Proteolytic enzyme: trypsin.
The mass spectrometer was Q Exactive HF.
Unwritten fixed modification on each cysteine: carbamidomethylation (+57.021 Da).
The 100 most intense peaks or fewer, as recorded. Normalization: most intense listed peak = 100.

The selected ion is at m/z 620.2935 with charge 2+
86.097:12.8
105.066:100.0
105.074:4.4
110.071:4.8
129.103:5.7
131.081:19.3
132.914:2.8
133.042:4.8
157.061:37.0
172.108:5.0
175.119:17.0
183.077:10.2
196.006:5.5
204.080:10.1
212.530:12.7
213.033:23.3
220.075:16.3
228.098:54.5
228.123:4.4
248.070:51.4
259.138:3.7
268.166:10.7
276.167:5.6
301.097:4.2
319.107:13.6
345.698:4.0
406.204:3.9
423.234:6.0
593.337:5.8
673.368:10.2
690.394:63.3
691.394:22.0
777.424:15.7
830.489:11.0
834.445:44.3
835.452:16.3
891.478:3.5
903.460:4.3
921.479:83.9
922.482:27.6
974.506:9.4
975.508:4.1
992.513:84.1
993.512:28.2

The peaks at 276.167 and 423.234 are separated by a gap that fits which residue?
Between the peaks lies a gap of 147.067, matching phenylalanine (F), for which the residue mass is 147.068.

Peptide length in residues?
It contains 12 residues.

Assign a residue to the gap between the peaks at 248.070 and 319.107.
Gap of 71.037 observed, consistent with residue mass 71.037 for alanine (A).

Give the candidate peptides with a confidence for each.
SCASGSPGLFTR
Certainty: 99%
Alternative assignments: none close

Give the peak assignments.
86.097 [imm(L/I)], 133.042 [imm(C(cam))], 175.119 [y1], 220.075 [a2], 248.070 [b2], 259.138 [y2-NH3], 268.166 [PGL internal], 276.167 [y2], 301.097 [b3-H2O], 319.107 [b3], 345.698 [y6^2], 406.204 [y3-NH3], 423.234 [y3], 593.337 [y5], 673.368 [y6-NH3], 690.394 [y6], 691.394 [y6 iso1], 777.424 [y7], 834.445 [y8], 835.452 [y8 iso1], 903.460 [y9-H2O], 921.479 [y9], 922.482 [y9 iso1], 974.506 [y10-H2O], 975.508 [y10-H2O iso1], 992.513 [y10], 993.512 [y10 iso1]